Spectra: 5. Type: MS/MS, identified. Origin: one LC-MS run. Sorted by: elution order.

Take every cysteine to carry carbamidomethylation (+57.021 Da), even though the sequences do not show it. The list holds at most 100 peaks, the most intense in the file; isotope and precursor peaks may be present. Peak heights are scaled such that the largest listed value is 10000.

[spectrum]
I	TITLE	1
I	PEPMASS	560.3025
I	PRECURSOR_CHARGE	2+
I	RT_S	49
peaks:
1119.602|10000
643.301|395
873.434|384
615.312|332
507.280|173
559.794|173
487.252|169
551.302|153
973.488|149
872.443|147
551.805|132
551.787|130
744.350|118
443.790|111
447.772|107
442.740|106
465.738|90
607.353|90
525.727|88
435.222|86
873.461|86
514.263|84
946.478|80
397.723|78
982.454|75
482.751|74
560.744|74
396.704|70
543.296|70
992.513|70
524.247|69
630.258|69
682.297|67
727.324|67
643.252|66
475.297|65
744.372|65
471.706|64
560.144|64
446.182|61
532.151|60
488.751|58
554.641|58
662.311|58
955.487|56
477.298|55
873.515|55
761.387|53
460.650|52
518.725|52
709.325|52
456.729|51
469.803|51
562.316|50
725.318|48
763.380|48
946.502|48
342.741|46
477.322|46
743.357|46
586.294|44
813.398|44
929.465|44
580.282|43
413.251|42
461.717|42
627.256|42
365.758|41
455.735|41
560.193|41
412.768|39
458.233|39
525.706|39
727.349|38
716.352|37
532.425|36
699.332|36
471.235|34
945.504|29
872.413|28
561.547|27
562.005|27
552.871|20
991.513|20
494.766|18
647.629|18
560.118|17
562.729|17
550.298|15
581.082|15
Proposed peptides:
- RVEEETKTK - probable
PTMs: none; Measured neutral mass: 1118.590 Da
Matched peaks:
  477.298 y4
  487.252 b8++
  514.263 b4
  551.787 precursor-NH3++
  643.301 b5
  716.352 a6
  727.324 b6-NH3
  744.350 b6
  872.443 b7
  955.487 b8-H2O
  973.488 b8
  1119.602 precursor

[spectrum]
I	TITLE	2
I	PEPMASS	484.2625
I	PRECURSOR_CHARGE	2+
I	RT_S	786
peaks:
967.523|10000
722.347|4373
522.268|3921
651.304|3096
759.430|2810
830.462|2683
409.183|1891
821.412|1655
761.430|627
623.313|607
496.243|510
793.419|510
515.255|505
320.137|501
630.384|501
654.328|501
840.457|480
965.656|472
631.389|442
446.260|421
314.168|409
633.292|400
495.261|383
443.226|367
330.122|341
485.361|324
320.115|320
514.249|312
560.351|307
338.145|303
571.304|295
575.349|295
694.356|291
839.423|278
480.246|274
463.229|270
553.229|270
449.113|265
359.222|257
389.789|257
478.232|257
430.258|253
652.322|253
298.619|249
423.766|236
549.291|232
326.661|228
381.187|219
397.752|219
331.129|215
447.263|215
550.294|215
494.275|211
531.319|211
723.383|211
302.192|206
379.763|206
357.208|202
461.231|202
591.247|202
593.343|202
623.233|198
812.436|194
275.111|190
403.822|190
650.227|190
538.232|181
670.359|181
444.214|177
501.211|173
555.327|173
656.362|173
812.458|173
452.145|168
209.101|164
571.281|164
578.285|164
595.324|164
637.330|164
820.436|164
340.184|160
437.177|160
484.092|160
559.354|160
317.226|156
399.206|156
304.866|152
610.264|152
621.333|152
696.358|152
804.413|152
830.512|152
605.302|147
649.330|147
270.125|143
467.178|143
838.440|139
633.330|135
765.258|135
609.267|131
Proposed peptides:
- HAEAIEAVK - secure
PTMs: none; Measured neutral mass: 966.510 Da
Matched peaks:
  209.101 b2
  320.137 b3-H2O
  338.145 b3
  381.187 a4
  409.183 b4
  446.260 y4
  447.263 y4 M+1
  494.275 a5
  522.268 b5
  559.354 y5
  623.313 a6
  630.384 y6
  633.292 b6-H2O
  651.304 b6
  694.356 a7
  722.347 b7
  759.430 y7
  793.419 a8
  812.458 y8-H2O
  821.412 b8
  830.462 y8
  967.523 precursor

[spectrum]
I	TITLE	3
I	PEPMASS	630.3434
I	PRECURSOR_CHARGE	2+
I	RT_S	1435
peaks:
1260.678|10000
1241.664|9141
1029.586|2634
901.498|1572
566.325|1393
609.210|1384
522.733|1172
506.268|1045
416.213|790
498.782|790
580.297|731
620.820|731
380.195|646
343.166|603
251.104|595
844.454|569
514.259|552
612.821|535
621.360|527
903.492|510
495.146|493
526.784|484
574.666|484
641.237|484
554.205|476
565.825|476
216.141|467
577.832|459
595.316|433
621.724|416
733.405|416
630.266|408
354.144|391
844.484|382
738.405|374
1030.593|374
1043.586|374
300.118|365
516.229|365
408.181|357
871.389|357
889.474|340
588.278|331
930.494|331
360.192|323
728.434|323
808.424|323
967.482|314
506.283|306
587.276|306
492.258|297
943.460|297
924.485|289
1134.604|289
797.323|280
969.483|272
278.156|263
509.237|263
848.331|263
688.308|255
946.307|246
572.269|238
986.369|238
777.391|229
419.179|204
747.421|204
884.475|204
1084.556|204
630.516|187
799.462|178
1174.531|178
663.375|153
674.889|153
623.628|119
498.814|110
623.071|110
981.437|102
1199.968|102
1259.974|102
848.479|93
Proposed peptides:
- ETKGPQIMLSR - probable
PTMs: none; Measured neutral mass: 1258.672 Da
Matched peaks:
  416.213 b4
  506.268 y4
  506.283 y9-H2O++
  565.825 y10++
  747.421 y6
  844.484 y7
  884.475 y8-NH3
  901.498 y8
  1029.586 y9
  1030.593 y9 M+1

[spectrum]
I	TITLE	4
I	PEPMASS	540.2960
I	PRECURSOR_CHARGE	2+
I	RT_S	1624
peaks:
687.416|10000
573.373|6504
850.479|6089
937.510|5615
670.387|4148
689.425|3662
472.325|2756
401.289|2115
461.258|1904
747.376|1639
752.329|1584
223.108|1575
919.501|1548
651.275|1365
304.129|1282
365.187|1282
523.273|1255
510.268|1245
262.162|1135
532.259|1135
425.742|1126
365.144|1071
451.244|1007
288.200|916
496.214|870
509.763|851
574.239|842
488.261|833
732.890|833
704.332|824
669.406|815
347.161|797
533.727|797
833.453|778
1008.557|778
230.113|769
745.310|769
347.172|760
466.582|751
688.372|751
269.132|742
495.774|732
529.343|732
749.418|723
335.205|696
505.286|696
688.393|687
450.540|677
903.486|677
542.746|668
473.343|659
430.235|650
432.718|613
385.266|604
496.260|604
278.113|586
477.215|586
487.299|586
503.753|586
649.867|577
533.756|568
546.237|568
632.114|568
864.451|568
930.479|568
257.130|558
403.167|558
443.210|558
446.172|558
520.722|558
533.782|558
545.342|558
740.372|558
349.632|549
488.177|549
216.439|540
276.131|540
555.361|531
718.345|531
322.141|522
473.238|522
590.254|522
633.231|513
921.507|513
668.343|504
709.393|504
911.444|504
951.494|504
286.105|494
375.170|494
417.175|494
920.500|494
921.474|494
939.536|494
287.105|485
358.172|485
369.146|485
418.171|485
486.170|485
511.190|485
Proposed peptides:
- AASYNTALLR - secure
PTMs: none; Measured neutral mass: 1078.577 Da
Matched peaks:
  230.113 b3
  278.113 YN internal
  288.200 y2
  304.129 ASY-H2O internal
  322.141 ASY internal
  335.205 y6-H2O++
  365.144 SYN internal
  375.170 b4-H2O
  401.289 y3
  425.742 y7++
  472.325 y4
  495.774 y9-H2O++
  496.260 y9-NH3++
  555.361 y5-H2O
  573.373 y5
  590.254 b6-H2O
  669.406 y6-H2O
  670.387 y6-NH3
  687.416 y6
  833.453 y7-NH3
  850.479 y7
  919.501 y8-H2O
  920.500 y8-H2O M+1
  921.507 y8-H2O M+2
  937.510 y8
  1008.557 y9

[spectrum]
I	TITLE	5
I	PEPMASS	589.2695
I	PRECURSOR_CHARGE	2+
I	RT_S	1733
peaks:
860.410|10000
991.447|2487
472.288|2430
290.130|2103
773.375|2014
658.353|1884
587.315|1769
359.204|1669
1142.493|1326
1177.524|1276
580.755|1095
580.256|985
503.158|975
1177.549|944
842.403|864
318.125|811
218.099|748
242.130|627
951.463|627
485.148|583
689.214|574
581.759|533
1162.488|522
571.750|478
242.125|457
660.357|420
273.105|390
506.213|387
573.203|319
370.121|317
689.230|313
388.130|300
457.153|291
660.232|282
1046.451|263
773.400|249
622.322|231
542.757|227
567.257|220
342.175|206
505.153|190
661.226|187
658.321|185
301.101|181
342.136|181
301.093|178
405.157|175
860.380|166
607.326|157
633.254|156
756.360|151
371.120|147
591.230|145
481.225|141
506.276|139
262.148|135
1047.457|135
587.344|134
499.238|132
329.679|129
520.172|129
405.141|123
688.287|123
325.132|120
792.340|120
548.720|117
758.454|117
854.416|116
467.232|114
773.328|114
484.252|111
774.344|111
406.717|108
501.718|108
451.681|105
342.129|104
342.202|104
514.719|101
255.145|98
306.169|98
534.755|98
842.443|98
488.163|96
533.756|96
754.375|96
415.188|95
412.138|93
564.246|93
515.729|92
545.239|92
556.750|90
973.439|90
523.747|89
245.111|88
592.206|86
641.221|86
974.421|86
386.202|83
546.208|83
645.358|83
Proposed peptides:
- WMSDADLPSR - secure
PTMs: none; Measured neutral mass: 1176.524 Da
Matched peaks:
  262.148 y2
  290.130 a2
  318.125 b2
  329.679 y6++
  342.175 y3-NH3
  359.204 y3
  405.141 MSDA internal
  405.157 b3
  472.288 y4
  573.203 b5-H2O
  580.256 precursor-H2O++
  580.755 precursor-NH3++
  587.315 y5
  591.230 b5
  658.353 y6
  756.360 y7-NH3
  773.375 y7
  842.403 y8-H2O
  860.410 y8
  973.439 y9-H2O
  974.421 y9-NH3
  991.447 y9
  1177.524 precursor

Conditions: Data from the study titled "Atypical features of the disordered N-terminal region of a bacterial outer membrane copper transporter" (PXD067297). The sample derives from Caulobacter vibrioides NA1000. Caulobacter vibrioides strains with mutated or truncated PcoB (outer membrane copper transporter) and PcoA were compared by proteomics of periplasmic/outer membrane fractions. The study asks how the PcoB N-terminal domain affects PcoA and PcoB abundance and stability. The sample: strain: NA1000; medium: PYE. The peptides result from digestion with trypsin. What were the spectra measured on? timsTOF Pro.